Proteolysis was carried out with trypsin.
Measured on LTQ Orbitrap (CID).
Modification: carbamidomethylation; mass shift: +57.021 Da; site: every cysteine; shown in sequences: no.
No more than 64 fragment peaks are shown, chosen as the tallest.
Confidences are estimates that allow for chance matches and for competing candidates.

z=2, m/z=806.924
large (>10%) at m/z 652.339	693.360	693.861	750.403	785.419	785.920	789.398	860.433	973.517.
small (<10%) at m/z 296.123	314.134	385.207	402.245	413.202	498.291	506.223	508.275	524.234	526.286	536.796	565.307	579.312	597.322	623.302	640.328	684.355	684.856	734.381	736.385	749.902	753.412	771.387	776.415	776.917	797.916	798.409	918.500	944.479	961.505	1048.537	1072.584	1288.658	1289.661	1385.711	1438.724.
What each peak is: y3 (402.245); y4 (565.307); y5 (652.339); y6 (789.398); y7 (860.433); y8 (973.517); y9 (1072.584); y9^2 (536.796); y11 (1288.658); y12 (1385.711); y12^2 (693.360); y13^2 (749.902); b6 (640.328); b7 (753.412); b9 (961.505); b10 (1048.537); b13 (1438.724); y6-18 (771.387); y12-18^2 (684.355); prec-18^2 (797.916); prec-17^2 (798.409); internal-PSE-18 (296.123); internal-PSE (314.134); internal-PSEV (413.202); internal-PSEVL (526.286); internal-PSEVLA (597.322); y12-18^2 iso1 (684.856); y12^2 iso1 (693.861); y13^2 iso1 (750.403); y11 iso1 (1289.661)
Possible peptides:
* (carb)-AIPSEVLAHSYNLR | leaning